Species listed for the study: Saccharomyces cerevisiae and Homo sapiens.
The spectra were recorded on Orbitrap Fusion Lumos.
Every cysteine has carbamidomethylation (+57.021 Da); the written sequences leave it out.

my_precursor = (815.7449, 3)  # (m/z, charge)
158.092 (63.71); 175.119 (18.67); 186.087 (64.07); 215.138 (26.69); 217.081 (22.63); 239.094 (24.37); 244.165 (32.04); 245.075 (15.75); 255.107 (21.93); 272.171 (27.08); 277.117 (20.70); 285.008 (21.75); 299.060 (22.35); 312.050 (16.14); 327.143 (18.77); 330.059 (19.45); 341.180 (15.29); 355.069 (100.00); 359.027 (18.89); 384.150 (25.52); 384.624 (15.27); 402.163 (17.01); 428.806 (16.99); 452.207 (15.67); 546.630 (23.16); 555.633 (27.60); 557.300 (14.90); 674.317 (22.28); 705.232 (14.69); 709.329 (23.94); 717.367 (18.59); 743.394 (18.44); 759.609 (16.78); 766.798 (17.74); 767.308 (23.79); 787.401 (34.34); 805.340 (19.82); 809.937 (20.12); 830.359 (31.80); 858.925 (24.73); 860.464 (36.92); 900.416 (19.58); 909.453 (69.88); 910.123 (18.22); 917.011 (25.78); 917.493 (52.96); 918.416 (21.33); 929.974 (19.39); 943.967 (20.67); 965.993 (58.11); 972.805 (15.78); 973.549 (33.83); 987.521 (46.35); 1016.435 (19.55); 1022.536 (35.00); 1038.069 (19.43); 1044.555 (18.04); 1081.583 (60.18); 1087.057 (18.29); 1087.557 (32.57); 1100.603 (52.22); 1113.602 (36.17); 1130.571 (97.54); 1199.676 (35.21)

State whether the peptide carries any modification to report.
The answer is yes: phosphorylation on S12.

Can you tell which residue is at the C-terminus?
K, that is, lysine.

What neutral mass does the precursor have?
2444.213 Da [(m/z − 1.00728) × 3].

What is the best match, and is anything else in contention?
NASELLTSVLHS[Phospho]PVSVNMKNPK
Confidence: 95%

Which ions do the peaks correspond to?
244.165: y2 | 917.493: y8 | 1113.602: y10 | 557.300: y10++ | 709.329: y12++ | 858.925: y15++ | 909.453: y16++ | 965.993: y17++ | 1022.536: y18++ | 1087.057: y19++ | 1130.571: y20++ | 186.087: b2 | 402.163: b4 | 341.180: y3-NH3 | 809.937: y15-H3PO4++ | 860.464: y16-H3PO4++ | 917.011: y17-H3PO4++ | 973.549: y18-H3PO4++ | 1038.069: y19-H3PO4++ | 1081.583: y20-H3PO4++ | 255.107: b3-H2O | 384.150: b4-H2O | 158.092: a2 | 215.138: internal LT | 217.081: internal SE | 1087.557: y19++ isotope

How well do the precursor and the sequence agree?
Against the calculated m/z of 815.7451, the error is -0.2 ppm.

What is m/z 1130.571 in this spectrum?
Identity of m/z 1130.571: y20++ - the last 20 residues (SELLTSVLHSPVSVNMKNPK), charge 2+.

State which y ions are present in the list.
y2, y8, y10, y12, y15, y16, y17, y18, y19 and y20.

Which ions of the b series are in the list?
b2 and b4.